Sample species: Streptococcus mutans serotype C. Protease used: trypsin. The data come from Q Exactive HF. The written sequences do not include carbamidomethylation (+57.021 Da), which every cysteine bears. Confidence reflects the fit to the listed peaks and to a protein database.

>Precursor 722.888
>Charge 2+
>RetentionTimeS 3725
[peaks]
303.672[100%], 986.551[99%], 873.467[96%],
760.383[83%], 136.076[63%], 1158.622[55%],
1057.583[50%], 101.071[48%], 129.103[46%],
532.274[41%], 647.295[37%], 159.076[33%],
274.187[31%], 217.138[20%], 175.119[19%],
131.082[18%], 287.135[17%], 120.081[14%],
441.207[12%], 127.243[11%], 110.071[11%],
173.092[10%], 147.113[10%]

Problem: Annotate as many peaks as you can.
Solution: y8 at 986.55; y7 at 873.47; y6 at 760.38; y9 at 1057.58; immonium Q at 101.07; y4 at 532.27; y5 at 647.30; b2 at 159.08; y2 at 274.19; y1 at 175.12; a2 at 131.08; b3 at 287.14; b5-H2O at 441.21; internal TA at 173.09

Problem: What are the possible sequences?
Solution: SAQTALLIDEEVR
Conf.: confident